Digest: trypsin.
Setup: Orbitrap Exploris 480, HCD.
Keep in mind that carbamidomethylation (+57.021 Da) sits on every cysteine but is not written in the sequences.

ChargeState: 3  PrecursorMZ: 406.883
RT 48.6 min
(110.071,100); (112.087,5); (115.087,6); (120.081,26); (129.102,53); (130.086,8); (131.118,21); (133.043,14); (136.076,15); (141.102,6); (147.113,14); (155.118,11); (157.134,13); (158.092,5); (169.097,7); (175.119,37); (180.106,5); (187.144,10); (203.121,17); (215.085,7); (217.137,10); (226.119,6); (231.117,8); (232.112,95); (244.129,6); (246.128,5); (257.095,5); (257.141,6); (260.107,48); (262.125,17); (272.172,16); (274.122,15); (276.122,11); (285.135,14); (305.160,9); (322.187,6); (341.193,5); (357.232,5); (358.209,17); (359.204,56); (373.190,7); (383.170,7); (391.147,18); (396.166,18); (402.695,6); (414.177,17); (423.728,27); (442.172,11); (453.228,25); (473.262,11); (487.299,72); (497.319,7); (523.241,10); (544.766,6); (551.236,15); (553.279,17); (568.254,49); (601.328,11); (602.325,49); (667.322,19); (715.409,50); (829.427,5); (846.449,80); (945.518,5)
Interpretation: ICVMLDKPSR (very high, 99%)
Modifications: only the fixed ones; Bonds covered: 8 of 9; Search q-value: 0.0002
Peaks accounted for:
175.119 y1
359.204 y3
180.106 y3++
487.299 y4
602.325 y5
715.409 y6
358.209 y6++
846.449 y7
423.728 y7++
945.518 y8
473.262 y8++
553.279 y9++
274.122 b2
373.190 b3
158.092 y1-NH3
341.193 y3-H2O
829.427 y7-NH3
544.766 y9-NH3++
246.128 a2
391.147 int(CVM)
112.087 Imm-R-NH3
133.043 Imm-C(cam)